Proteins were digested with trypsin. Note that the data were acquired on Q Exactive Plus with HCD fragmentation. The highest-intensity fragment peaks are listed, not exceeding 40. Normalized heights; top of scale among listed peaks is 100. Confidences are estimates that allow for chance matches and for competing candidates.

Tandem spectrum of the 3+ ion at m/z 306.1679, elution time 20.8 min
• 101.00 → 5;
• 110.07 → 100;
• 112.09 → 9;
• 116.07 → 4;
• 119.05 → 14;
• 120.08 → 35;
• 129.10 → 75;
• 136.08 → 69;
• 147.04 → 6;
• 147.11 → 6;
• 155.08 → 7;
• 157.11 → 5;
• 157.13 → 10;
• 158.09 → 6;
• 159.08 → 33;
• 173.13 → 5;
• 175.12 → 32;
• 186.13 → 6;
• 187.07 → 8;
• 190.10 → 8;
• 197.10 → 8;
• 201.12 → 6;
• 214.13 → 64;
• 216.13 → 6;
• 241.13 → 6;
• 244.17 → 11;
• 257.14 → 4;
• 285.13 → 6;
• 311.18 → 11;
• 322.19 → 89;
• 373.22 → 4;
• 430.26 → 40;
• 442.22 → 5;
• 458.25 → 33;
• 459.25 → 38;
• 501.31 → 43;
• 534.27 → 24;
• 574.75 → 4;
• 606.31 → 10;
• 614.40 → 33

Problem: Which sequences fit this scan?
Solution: RGPFHFR (confidence 98%)

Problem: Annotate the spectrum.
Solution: 110.07 H immonium, 322.19 y2+, 214.13 b2+, 430.26 a4+, 459.25 y3+, 120.08 F immonium, 458.25 b4+, 175.12 y1+, 311.18 b3+, 606.31 y4+, 112.09 R-NH3 immonium, 197.10 b2-NH3+, 155.08 internal GP, 186.13 a2+, 285.13 internal FH, 158.09 y1-NH3+, 157.11 y1-H2O+, 442.22 y3-NH3+, 257.14 internal FH-CO